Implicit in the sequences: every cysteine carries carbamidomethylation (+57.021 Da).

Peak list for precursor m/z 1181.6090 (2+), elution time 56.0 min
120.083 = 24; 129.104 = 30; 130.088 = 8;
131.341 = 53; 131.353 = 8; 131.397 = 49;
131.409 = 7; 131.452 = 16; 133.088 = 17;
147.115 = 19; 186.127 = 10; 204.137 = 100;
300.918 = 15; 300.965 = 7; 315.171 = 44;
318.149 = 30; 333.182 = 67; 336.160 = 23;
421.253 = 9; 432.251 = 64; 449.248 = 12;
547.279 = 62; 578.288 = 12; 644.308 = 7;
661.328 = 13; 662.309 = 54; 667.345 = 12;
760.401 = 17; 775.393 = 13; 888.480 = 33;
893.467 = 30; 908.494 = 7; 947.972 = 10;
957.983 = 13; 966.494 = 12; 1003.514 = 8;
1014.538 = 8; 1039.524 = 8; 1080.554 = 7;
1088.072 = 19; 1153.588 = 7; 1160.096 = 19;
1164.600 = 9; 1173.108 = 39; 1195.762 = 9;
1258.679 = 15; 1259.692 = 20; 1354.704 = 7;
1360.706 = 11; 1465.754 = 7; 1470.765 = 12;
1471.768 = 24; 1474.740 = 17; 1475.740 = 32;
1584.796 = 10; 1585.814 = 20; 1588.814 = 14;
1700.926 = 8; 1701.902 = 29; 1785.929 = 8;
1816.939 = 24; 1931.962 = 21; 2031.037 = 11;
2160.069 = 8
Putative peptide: TSFIETVNPDRVDLIDDVEGK, very strong, 99%
Modifications: none; Calculated mass: 2361.1700 Da; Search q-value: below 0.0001; Measured neutral mass: 2361.203 Da; Order taken from the database: T1-F3, T6-V7, P9-D10, R11-V12
Peaks accounted for: 147.115 -> y1; 204.137 -> y2; 333.182 -> y3; 432.251 -> y4; 547.279 -> y5; 662.309 -> y6; 775.393 -> y7; 888.480 -> y8; 1003.514 -> y9; 1258.679 -> y11; 1470.765 -> y13; 1584.796 -> y14; 336.160 -> b3; 449.248 -> b4; 578.288 -> b5; 1474.740 -> b13; 129.104 -> y1-H2O; 130.088 -> y1-NH3; 186.127 -> y2-H2O; 315.171 -> y3-H2O; 318.149 -> b3-H2O; 661.328 -> b6-H2O; 760.401 -> b7-H2O; 421.253 -> a4; 120.083 -> imm. F; 1259.692 -> y11 M+1

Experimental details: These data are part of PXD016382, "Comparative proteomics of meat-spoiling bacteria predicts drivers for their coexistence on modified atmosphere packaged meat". The sample: material: bacterial cells; medium: meat simulation medium; time: exponential growth phase. Proteins were proteolysed with trypsin. Spectra were recorded on Q Exactive HF-X using HCD fragmentation.